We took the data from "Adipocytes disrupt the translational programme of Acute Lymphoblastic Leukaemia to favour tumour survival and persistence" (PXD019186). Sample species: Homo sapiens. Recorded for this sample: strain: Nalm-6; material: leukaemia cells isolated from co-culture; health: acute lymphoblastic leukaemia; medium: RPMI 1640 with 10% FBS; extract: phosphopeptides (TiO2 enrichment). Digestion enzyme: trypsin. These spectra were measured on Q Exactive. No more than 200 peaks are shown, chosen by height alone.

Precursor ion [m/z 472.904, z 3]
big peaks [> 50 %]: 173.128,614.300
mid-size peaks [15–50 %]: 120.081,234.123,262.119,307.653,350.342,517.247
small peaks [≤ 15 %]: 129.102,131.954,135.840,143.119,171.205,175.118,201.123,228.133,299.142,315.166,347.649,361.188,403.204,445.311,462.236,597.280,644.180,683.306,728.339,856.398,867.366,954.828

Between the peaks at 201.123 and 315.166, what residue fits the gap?
They sit 114.043 apart, and that matches asparagine (N) (residue mass 114.043).

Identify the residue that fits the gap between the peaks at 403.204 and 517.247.
The residue matching the gap of 114.043 is asparagine (N), residue mass 114.043.

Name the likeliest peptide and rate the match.
#1 SINFVQNPNNNR, confident, 99%

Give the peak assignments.
173.128 → a2
614.300 → y5
307.653 → y5++
234.123 → int(NF-CO)
120.081 → F immonium
517.247 → y4
262.119 → int(NF)
403.204 → y3
299.142 → y5-NH3++
462.236 → b4
201.123 → b2
856.398 → y7
315.166 → b3
228.133 → int(IN)
728.339 → y6
361.188 → int(NFV)
175.118 → y1

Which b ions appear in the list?
b2, b3 and b4.

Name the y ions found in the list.
y1, y3, y4, y5, y6 and y7.